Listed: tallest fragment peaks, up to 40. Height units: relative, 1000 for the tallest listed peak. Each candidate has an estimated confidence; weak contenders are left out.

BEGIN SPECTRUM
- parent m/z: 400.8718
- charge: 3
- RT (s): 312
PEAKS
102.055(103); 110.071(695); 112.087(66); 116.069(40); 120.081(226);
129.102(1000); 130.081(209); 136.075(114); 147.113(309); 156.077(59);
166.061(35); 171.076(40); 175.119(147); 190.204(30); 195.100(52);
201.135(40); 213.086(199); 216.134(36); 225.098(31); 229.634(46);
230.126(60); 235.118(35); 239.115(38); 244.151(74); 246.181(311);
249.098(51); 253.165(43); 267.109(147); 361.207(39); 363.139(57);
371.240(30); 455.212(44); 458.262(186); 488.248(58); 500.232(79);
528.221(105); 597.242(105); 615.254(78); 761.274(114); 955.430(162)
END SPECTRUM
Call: HENFSKPDVK
ID confidence: almost certain
Modified residues: none
Formula: C53H81N15O17
Mass error: +0.1 ppm
Intensity explained: 74%
Bonds covered: 7 of 9
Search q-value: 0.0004
Order not fixed by the main ion series: H1-E2, N3-F4
Labelled peaks:
129.102: y1-H2O
110.071: imm H
246.181: y2
147.113: y1
120.081: imm F
213.086: internal PD
458.262: y4
955.430: b8
267.109: b2
597.242: b5-H2O
528.221: b4
102.055: imm E
615.254: b5
363.139: b3-H2O
249.098: b2-H2O
229.634: y4++
361.207: y3
239.115: a2
216.134: internal SK

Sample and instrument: The enzyme used for digestion was trypsin.